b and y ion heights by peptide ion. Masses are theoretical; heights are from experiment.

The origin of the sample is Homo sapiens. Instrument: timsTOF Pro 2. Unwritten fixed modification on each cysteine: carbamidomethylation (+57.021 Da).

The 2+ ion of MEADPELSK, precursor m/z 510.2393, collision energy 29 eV
234.145	93	y2
261.090	225	b2
332.127	156	b3
347.229	162	y3
447.154	49	b4
476.271	105	y4
544.207	69	b5
573.324	999	y5
673.250	34	b6
688.351	289	y6
759.388	824	y7
786.334	14	b7
888.431	289	y8

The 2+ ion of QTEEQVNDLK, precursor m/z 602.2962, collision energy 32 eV
260.197	793	y2
359.156	779	b3
375.224	367	y3
488.199	147	b4
489.267	779	y4
588.335	999	y5
616.257	353	b5
716.394	852	y6
829.369	309	b7
845.436	353	y7
944.396	514	b8
974.479	485	y8
1075.527	323	y9

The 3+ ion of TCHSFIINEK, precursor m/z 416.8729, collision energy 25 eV
262.086	370	b2
276.155	315	y2
308.687	417	y5²⁺
317.126	349	b5²⁺
373.668	445	b6²⁺
390.198	308	y3
399.145	794	b3
486.177	329	b4
494.267	397	y8²⁺
503.282	999	y4
574.282	370	y9²⁺
616.366	137	y5
633.245	472	b5
746.329	376	b6
763.435	144	y6
850.467	89	y7
859.413	171	b7

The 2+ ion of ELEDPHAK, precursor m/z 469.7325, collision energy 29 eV
218.150	288	y2
243.134	152	b2
355.209	489	y3
452.262	999	y4
567.289	635	y5
696.331	364	y6
721.315	201	b6
792.352	130	b7
809.415	212	y7

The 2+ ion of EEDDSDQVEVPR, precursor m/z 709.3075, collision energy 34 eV
259.092	483	b2
272.172	714	y2
371.240	999	y3
374.119	659	b3
489.146	340	b4
500.283	933	y4
576.178	285	b5
599.351	933	y5
691.205	406	b6
727.410	560	y6
819.264	220	b7
842.437	351	y7
929.469	241	y8
1044.496	110	y9
1159.523	241	y10

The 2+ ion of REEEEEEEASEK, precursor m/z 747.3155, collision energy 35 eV
363.187	381	y3
434.225	999	y4
692.310	200	y6
802.321	200	b6
1060.406	799	b8